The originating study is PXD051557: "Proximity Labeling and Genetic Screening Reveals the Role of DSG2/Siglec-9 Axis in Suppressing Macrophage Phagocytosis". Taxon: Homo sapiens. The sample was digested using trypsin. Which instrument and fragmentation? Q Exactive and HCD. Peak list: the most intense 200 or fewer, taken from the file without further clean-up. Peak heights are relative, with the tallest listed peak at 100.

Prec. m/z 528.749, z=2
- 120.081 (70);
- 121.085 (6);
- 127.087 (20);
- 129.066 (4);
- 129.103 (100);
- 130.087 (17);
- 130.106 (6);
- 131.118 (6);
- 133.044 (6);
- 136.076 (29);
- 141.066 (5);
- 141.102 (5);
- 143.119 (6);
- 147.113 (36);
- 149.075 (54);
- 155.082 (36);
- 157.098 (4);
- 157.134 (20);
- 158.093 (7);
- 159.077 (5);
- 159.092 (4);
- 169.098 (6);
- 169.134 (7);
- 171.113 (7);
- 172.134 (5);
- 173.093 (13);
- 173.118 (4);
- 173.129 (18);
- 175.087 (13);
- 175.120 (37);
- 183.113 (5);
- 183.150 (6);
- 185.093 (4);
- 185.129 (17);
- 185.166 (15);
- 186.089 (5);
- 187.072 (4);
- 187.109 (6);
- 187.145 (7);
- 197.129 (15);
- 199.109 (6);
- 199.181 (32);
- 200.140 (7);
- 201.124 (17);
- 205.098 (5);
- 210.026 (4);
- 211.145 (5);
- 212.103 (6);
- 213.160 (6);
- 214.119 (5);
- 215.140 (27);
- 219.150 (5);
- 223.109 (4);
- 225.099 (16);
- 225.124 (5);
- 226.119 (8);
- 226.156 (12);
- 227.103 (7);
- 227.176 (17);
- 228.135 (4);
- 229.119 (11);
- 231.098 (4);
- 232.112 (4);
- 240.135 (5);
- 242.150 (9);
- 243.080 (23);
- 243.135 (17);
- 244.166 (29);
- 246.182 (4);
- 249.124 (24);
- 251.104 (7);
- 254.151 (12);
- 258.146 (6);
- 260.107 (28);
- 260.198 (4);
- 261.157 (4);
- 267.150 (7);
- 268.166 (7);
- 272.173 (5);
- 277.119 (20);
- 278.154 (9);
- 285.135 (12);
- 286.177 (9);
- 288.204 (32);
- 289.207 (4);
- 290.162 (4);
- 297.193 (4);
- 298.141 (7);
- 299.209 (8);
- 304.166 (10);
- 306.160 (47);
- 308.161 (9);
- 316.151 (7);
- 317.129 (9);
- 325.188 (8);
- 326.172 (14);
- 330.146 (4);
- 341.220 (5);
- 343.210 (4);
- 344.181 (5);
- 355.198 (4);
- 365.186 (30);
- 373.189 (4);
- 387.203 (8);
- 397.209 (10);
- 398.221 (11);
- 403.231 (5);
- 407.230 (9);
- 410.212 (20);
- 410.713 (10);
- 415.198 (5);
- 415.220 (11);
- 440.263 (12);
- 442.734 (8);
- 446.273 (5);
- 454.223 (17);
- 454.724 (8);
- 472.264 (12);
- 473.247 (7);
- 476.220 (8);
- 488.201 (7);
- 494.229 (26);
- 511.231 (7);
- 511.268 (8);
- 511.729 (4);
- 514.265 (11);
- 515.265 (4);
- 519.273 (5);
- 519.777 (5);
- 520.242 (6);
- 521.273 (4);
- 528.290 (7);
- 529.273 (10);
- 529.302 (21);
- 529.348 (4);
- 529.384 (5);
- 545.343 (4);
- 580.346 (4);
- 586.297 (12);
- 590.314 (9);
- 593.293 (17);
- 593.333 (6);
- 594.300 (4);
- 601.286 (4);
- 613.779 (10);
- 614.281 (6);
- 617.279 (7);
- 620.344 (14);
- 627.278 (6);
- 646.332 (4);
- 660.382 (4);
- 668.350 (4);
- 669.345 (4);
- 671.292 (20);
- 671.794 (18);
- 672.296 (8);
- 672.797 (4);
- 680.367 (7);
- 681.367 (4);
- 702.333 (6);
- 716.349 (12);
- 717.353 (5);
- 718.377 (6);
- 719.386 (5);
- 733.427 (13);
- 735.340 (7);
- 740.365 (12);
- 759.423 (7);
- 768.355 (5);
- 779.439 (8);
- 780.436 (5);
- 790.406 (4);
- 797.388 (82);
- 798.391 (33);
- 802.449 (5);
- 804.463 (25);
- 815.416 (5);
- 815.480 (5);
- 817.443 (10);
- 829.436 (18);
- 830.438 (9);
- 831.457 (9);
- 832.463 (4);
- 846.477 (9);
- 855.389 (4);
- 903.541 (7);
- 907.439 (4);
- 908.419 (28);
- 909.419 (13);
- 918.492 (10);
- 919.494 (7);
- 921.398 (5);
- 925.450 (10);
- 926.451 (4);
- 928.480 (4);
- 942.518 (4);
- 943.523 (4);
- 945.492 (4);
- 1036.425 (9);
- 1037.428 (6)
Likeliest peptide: MQGFVESMK (confidence 0.99)
Modified residues: none; Chemical formula: C45H73N11O14S2; Share of listed intensity explained: 28%; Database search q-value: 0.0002; Protein match: Thrombospondin-3 (THBS3, P49746); Residues: 180-188; Protein's organism: Homo sapiens
Peak identities:
y1: 147.113
y2: 278.154
y3: 365.186
y4: 494.229
y5: 593.293
y6: 740.365
y7: 797.388
y8: 925.450
b2: 260.107
b3: 317.129
y1-H2O: 129.103
y1-NH3: 130.087
y4-H2O: 476.220
y8-H2O: 907.439
y8-NH3: 908.419
y8-H2O^2+: 454.223
b2-NH3: 243.080
a2: 232.112
int(VES-H2O): 298.141
int(GFV): 304.166
int(VES): 316.151
immonium F: 120.081
immonium F 13C: 121.085
y1-H2O 13C: 130.106
y8-H2O^2+ 13C: 454.724
y5 13C: 594.300
y7 13C: 798.391
y8-NH3 13C: 909.419
y8 13C: 926.451